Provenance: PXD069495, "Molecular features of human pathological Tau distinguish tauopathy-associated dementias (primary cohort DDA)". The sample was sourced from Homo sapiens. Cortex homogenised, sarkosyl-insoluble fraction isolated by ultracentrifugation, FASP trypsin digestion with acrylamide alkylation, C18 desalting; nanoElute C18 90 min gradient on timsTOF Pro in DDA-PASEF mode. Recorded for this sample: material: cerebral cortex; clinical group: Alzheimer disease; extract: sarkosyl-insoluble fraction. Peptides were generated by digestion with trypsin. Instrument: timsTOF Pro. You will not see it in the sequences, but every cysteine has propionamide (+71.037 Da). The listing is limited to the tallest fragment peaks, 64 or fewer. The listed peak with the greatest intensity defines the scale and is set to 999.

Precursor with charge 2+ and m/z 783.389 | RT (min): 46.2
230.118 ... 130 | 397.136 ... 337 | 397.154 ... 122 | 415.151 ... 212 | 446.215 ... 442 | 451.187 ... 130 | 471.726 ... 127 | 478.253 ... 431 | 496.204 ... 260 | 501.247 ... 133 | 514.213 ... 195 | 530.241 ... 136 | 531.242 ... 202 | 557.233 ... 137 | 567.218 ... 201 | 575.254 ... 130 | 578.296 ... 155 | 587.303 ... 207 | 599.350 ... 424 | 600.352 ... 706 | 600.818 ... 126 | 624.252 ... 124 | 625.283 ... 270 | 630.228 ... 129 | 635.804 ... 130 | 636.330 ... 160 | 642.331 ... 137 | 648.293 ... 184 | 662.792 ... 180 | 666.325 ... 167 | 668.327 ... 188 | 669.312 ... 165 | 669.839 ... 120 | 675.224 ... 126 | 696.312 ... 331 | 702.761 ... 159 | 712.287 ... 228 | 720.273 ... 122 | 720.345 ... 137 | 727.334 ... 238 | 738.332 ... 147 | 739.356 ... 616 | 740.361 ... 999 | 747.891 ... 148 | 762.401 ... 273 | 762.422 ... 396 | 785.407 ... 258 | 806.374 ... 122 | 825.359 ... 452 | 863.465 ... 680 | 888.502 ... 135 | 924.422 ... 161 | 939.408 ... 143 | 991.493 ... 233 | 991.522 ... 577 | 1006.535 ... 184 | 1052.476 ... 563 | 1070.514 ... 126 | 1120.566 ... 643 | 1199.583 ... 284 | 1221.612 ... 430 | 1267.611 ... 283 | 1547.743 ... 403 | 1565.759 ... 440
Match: GCLTEQTYPEVVR
Probability correct: 0.99
Modifications: only the fixed ones; Calculated monoisotopic mass: 1564.7555 Da; Explained intensity: 25%; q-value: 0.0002; Source protein: Serine/threonine-protein phosphatase 2A 56 kDa regulatory subunit epsilon isoform (PPP2R5E, Q16537); Taxon: Homo sapiens; Precursor neutral mass: 1564.763 Da
Explained peaks:
446.215 → b4
557.233 → b5-H2O
575.254 → b5
599.350 → y5
762.422 → y6
863.465 → y7
991.522 → y8
1120.566 → y9
1221.612 → y10
1565.759 → precursor